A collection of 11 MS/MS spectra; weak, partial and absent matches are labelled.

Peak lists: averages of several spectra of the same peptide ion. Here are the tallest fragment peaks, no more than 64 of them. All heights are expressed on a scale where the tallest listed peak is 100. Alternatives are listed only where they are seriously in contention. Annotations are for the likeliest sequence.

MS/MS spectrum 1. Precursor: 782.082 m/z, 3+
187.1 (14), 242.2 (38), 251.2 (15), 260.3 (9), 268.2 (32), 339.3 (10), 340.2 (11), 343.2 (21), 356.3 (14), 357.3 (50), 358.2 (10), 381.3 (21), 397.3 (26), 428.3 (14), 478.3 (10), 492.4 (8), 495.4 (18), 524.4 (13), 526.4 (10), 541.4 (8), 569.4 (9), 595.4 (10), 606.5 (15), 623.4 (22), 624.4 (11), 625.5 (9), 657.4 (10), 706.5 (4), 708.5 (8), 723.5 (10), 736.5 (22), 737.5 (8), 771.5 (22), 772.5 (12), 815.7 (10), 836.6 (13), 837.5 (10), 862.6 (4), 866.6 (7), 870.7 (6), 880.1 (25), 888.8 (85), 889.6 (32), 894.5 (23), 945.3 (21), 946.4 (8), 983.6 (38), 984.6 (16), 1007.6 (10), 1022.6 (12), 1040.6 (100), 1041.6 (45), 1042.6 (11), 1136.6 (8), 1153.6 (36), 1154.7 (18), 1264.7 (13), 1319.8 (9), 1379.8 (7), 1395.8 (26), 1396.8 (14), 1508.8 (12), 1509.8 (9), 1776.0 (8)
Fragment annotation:
m/z 242.2: b2
m/z 260.3: y2
m/z 339.3: b3-H2O
m/z 340.2: b3-NH3
m/z 357.3: b3
m/z 358.2: b3 13C
m/z 397.3: y3
m/z 428.3: a4 or y11 3+
m/z 492.4: y8 2+
m/z 526.4: y4
m/z 569.4: b5
m/z 657.4: y5
m/z 706.5: b7-NH3
m/z 723.5: b7
m/z 771.5: y6
m/z 772.5: y6 13C
m/z 836.6: b8
m/z 888.8: y16 2+
m/z 945.3: y17 2+
m/z 983.6: y8
m/z 984.6: y8 13C
m/z 1022.6: y9-H2O
m/z 1040.6: y9
m/z 1041.6: y9 13C
m/z 1153.6: y10
m/z 1154.7: y10 13C
m/z 1264.7: y11-NH3
m/z 1395.8: y12
m/z 1396.8: y12 13C
m/z 1508.8: y13
m/z 1509.8: y13 13C
m/z 1776.0: y16
Top hit: LQDVLPGIINQLGPDNMEHLK (almost certain, 99%)

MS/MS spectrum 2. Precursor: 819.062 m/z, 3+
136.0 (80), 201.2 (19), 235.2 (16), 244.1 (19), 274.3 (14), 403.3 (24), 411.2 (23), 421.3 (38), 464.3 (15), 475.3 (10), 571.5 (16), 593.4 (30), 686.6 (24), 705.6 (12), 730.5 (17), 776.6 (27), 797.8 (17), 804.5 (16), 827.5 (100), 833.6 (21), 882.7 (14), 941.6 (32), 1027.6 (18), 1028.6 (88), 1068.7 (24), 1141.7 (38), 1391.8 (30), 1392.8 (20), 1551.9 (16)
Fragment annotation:
m/z 136.0: Y immonium
m/z 201.2: a2
m/z 274.3: y2
m/z 403.3: y3-H2O
m/z 421.3: y3
m/z 475.3: y4-NH3
m/z 571.5: y10 2+
m/z 593.4: y5
m/z 705.6: b12-H2O 2+
m/z 730.5: y6
m/z 776.6: y13 2+
m/z 827.5: y7
m/z 882.7: y15 2+
m/z 941.6: y8
m/z 1028.6: y9
m/z 1141.7: y10
m/z 1391.8: y12
m/z 1392.8: y12 13C
m/z 1551.9: y13
Top hit: LDGYQDVLC[Carbamidomethyl]SYISNPHTAFVR (almost certain, 99%)

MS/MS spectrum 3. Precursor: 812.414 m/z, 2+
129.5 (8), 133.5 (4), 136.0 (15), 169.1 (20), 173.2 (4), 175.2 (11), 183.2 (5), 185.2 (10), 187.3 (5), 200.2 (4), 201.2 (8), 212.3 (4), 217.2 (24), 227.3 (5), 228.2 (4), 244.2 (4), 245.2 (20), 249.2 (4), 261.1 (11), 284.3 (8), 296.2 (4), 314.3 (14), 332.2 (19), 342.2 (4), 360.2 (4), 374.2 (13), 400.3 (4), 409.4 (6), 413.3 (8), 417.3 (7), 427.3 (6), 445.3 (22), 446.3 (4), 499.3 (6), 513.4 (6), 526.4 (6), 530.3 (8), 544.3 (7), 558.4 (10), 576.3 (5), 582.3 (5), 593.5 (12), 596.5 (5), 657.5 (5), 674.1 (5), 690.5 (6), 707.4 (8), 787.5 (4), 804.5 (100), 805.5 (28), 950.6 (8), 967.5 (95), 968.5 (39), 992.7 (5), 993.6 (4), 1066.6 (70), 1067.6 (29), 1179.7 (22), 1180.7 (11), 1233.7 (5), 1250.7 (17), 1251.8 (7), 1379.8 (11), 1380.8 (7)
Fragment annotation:
m/z 136.0: Y immonium
m/z 175.2: y1
m/z 217.2: a2
m/z 227.3: b2-H2O
m/z 245.2: b2
m/z 374.2: b3
m/z 409.4: y3
m/z 417.3: a4
m/z 427.3: b4-H2O
m/z 445.3: b4
m/z 446.3: b4 13C
m/z 530.3: a5
m/z 558.4: b5
m/z 576.3: y5-NH3
m/z 593.5: y5
m/z 657.5: b6
m/z 707.4: y6
m/z 787.5: y7-NH3
m/z 804.5: y7
m/z 805.5: y7 13C
m/z 967.5: y8
m/z 968.5: y8 13C
m/z 1066.6: y9
m/z 1067.6: y9 13C
m/z 1179.7: y10
m/z 1180.7: y10 13C
m/z 1233.7: y11-NH3
m/z 1250.7: y11
m/z 1251.8: y11 13C
m/z 1379.8: y12
m/z 1380.8: y12 13C
Top hit: LMEALVYPNPSAYR (almost certain, 99%)

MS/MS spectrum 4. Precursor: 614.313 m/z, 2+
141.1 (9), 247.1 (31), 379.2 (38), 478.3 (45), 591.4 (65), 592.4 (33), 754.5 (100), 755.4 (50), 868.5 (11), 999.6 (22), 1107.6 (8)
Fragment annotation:
m/z 247.1: b2
m/z 379.2: y3
m/z 478.3: y4
m/z 591.4: y5
m/z 592.4: y5 13C
m/z 754.5: y6
m/z 755.4: y6 13C
Top hit: MDNLYLVGFR (almost certain, 99%)

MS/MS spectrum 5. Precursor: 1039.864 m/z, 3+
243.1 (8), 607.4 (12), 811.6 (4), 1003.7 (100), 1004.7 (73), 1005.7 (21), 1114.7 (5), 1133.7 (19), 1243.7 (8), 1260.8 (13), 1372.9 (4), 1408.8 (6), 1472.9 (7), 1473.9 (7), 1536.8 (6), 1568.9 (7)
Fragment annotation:
m/z 243.1: b2
m/z 607.4: y5
m/z 811.6: b7-NH3
m/z 1003.7: y9
m/z 1004.7: y9 13C
m/z 1114.7: y10-H2O
m/z 1243.7: y11-NH3
m/z 1260.8: y11
m/z 1536.8: y13
Top hit: QNQTIDKPEEATIIEM[Oxidation]QEPVSLTFALR (about even, 60%)

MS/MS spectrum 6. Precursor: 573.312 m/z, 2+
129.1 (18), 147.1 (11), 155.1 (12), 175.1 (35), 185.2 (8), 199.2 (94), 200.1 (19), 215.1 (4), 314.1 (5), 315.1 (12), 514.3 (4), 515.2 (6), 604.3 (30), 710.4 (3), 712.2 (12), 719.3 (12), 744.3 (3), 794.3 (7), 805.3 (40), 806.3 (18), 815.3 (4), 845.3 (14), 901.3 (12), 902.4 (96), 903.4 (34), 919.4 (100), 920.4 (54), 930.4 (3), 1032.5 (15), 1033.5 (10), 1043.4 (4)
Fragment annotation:
m/z 175.1: y1
m/z 199.2: a2
m/z 805.3: y7
m/z 806.3: y7 13C
m/z 901.3: y8-H2O
m/z 902.4: y8-NH3
m/z 903.4: y8-NH3 13C
m/z 919.4: y8
m/z 920.4: y8 13C
m/z 1032.5: y9
m/z 1033.5: y9 13C
Top hit: LLNSLSEDVR (highly likely, 90%)

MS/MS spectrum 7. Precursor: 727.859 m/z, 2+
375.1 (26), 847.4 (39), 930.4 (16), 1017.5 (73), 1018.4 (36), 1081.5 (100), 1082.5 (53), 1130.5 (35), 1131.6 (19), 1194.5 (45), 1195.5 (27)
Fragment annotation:
m/z 375.1: y6 2+
m/z 847.4: y7
m/z 1081.5: y9
m/z 1082.5: y9 13C
m/z 1194.5: y10
m/z 1195.5: y10 13C
Top hit: M[Oxidation]LISM[Oxidation]VETELEK (highly likely, 90%)

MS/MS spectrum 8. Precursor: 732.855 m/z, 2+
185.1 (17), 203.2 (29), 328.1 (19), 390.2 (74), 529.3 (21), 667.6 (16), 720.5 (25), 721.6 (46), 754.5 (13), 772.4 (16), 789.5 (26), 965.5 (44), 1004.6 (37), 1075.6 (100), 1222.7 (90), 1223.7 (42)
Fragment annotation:
m/z 390.2: b3
m/z 529.3: y9-H2O 2+
m/z 772.4: b7-H2O
m/z 789.5: y6
m/z 1004.6: y8
m/z 1075.6: y9
m/z 1222.7: y10
m/z 1223.7: y10 13C
Top hit: NQFAQSNPFHFK (highly likely, 90%)

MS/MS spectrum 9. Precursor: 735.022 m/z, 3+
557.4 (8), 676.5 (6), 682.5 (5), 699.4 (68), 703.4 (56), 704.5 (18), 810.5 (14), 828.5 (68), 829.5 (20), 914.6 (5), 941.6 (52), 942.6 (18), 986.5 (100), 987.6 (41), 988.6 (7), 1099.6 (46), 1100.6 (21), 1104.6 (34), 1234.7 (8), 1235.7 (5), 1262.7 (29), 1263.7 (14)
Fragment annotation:
m/z 682.5: y6-NH3
m/z 699.4: y6
m/z 703.4: b6
m/z 704.5: b6 13C
m/z 810.5: y7-H2O
m/z 828.5: y7
m/z 829.5: y7 13C
m/z 941.6: y8
m/z 942.6: y8 13C
m/z 986.5: b9
m/z 987.6: b9 13C
m/z 1099.6: b10
m/z 1100.6: b10 13C
m/z 1104.6: y9
m/z 1234.7: a11
m/z 1262.7: b11
m/z 1263.7: b11 13C
Top hit: RDGLNFPADIYLEGSDQHR (highly likely, 90%)

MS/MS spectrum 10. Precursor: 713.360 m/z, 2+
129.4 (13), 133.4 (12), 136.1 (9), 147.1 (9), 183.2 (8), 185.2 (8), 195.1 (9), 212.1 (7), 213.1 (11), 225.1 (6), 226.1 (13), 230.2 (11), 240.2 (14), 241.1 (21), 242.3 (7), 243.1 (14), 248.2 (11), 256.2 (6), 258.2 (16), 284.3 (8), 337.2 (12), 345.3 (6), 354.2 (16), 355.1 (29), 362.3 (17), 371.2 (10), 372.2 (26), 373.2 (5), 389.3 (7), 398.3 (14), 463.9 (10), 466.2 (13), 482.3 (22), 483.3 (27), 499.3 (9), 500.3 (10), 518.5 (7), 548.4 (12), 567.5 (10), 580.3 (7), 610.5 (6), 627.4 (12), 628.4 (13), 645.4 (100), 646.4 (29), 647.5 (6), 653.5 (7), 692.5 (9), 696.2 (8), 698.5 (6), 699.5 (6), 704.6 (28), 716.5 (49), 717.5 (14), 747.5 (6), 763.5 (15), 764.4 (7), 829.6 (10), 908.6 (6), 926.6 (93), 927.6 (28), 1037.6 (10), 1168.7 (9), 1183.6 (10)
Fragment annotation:
m/z 147.1: y1
m/z 230.2: a2 or y2-H2O
m/z 240.2: b2-H2O
m/z 241.1: b2-NH3
m/z 248.2: y2
m/z 258.2: b2
m/z 345.3: y3-NH3
m/z 354.2: b3-H2O
m/z 355.1: b3-NH3
m/z 362.3: y3
m/z 372.2: b3
m/z 373.2: b3 13C
m/z 463.9: y8 2+
m/z 482.3: b4-H2O
m/z 483.3: b4-NH3
m/z 500.3: b4
m/z 548.4: y4
m/z 580.3: b5-NH3
m/z 627.4: y5-H2O
m/z 628.4: y5-NH3
m/z 645.4: y5
m/z 646.4: y5 13C
m/z 692.5: b6-H2O
m/z 698.5: y6-H2O
m/z 704.6: precursor-H2O 2+
m/z 716.5: y6
m/z 717.5: y6 13C
m/z 763.5: b7-H2O
m/z 829.6: y7
m/z 908.6: y8-H2O
m/z 926.6: y8
m/z 927.6: y8 13C
m/z 1037.6: y9-NH3
m/z 1168.7: y10
Top hit: QENQPIAPWNTK (almost certain, 99%)

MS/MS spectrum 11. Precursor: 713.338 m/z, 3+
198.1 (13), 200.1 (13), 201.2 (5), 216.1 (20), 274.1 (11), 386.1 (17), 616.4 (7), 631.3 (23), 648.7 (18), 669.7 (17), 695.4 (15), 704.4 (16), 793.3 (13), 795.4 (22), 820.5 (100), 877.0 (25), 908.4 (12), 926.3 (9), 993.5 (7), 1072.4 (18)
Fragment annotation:
m/z 386.1: b4
m/z 648.7: y11 2+
m/z 695.4: b7-H2O
m/z 820.5: y14 2+
m/z 877.0: y15 2+
m/z 1072.4: y9
Top hit: LGTNIVDESHDQDTTDLHK (about even, 60%)

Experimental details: Species sampled: Zea mays. Fragmentation was carried out by HCD. Fragments were measured at unit resolution, so match them within 0.5 m/z.